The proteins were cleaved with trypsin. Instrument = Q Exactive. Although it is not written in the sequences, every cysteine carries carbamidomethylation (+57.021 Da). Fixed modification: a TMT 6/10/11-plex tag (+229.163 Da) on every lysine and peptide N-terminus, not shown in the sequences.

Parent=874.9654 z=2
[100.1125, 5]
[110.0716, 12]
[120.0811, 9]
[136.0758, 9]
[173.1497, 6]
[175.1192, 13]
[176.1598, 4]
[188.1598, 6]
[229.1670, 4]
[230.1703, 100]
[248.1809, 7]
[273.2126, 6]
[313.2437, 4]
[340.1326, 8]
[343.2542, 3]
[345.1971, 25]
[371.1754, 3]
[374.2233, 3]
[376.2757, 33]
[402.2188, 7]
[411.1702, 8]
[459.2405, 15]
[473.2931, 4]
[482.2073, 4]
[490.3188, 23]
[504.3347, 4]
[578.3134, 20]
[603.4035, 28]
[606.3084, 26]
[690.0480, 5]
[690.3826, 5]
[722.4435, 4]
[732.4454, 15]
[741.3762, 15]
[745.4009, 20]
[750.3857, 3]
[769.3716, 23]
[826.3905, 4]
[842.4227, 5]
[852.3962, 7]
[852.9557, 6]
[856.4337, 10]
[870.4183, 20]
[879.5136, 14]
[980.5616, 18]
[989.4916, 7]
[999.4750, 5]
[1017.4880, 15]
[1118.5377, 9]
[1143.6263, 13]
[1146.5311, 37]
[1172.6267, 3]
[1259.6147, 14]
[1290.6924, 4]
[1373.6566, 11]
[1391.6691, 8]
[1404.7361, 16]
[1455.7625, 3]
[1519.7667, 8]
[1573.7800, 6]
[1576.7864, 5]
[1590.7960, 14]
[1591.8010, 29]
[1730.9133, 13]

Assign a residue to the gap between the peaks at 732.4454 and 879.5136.
Observed difference: 147.0682. Matching residue: phenylalanine (F). Residue mass: 147.0684.

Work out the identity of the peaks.
120.0811 imm. F | 136.0758 imm. Y | 230.1703 whole tag | 345.1971 b1 | 374.2233 a2 | 376.2757 y1 | 402.2188 b2 | 459.2405 b3 | 473.2931 y2-NH3 | 490.3188 y2 | 578.3134 a4 | 603.4035 y3 | 606.3084 b4 | 732.4454 y4 | 741.3762 a5 | 769.3716 b5 | 842.4227 a6 | 870.4183 b6 | 879.5136 y5 | 980.5616 y6 | 989.4916 a7 | 999.4750 b7-H2O | 1017.4880 b7 | 1118.5377 a8 | 1143.6263 y7 | 1146.5311 b8 | 1259.6147 b9 | 1290.6924 y8 | 1373.6566 b10 | 1404.7361 y10

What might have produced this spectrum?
{"DGGFYTFELNK": 0.99}

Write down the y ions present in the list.
y1, y2, y3, y4, y5, y6, y7, y8 and y10.

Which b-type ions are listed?
b1, b2, b3, b4, b5, b6, b7, b8, b9 and b10.

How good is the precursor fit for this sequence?
The computed m/z is 874.9666; the error is therefore -1.4 ppm.

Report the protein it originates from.
Superantigen-like protein SSL11 (TMSFP482_03760, A0A5S9ETA0), residues 199 to 209; the same sequence is also encoded elsewhere (other genes: 6).